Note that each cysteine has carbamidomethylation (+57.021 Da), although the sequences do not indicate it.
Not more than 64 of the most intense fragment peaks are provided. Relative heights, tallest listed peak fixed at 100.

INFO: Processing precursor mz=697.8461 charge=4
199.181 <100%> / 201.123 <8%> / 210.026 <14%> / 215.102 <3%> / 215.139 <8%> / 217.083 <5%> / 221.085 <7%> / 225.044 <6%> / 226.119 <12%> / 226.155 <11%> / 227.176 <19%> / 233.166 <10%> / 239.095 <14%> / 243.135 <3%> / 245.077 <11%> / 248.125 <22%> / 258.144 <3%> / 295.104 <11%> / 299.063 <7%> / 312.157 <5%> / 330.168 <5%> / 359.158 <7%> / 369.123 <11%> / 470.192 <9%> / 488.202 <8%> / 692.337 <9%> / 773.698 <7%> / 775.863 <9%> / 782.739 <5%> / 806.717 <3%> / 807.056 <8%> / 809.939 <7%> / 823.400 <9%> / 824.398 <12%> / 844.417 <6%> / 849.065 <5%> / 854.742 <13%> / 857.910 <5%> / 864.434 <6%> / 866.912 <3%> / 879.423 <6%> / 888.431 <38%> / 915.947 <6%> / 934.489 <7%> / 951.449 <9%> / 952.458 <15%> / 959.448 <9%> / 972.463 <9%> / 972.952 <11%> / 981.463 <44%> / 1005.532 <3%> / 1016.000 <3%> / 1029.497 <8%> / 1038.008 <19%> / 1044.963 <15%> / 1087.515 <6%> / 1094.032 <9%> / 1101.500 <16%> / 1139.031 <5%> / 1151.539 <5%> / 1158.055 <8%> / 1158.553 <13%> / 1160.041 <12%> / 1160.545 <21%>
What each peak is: 248.13 y2 +TQ, 888.43 y15++, 981.46 y17++ +GE, 1038.01 y18++ +I, 1160.04 y20++ +DE, 227.18 b2 +LI, 1158.06 b21++, 879.42 y15-H2O++, 972.46 y17-H2O++, 972.95 y17-NH3++, 1029.50 y18-NH3++, 1151.54 y20-NH3++, 809.94 b16-H2O++, 199.18 a2, 201.12 IS internal, 215.10 VD internal, 215.14 LT internal, 217.08 DE-CO internal, 226.16 PK internal, 243.14 EI internal, 245.08 DE internal, 258.14 IGS internal, 359.16 GSVD internal, 1158.55 b21++ iso1, 1160.55 y20++ iso1
Putative peptide: LIGSVDEIGEPKPISTFYTNDLLTQ, carrying a calcium ion in place of two protons (+37.947 Da) at an undetermined site, probability 0.40
Observed mass: 2787.355 Da

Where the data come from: The digestion used trypsin. Data acquired on Q Exactive.